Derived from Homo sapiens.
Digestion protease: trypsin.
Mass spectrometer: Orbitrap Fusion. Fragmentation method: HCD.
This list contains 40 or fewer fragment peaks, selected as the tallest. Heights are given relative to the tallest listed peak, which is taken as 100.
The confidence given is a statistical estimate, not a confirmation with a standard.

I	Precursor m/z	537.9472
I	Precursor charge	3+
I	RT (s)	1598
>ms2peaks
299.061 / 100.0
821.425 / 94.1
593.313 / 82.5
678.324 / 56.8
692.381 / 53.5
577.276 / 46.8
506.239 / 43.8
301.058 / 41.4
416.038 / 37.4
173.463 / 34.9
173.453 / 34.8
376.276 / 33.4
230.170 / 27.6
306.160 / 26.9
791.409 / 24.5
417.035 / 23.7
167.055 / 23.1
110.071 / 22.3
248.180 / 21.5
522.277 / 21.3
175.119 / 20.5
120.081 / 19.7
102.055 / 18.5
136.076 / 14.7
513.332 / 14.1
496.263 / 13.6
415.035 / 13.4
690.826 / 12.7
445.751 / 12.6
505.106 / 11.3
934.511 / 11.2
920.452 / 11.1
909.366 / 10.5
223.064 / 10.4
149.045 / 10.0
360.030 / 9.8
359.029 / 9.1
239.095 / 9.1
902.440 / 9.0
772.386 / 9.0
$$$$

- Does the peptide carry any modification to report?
  Yes; a TMT 6/10/11-plex tag on the N-terminus.

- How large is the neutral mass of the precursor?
  With 1.00728 as the proton mass, (m/z − 1.00728) × 3 = 1610.820 Da.

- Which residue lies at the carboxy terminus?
  Arginine, symbol R.

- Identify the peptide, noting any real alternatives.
  - (+229.16)-YEAVELTAAEMR, probability 0.99

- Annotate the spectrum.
  102.055: E immonium | 136.076: Y immonium | 175.119: y1 | 230.170: whole tag | 306.160: y2 | 506.239: y4 | 522.277: b2 | 577.276: y5 | 593.313: b3 | 678.324: y6 | 692.381: b4 | 791.409: y7 | 821.425: b5 | 902.440: y8-H2O | 920.452: y8 | 934.511: b6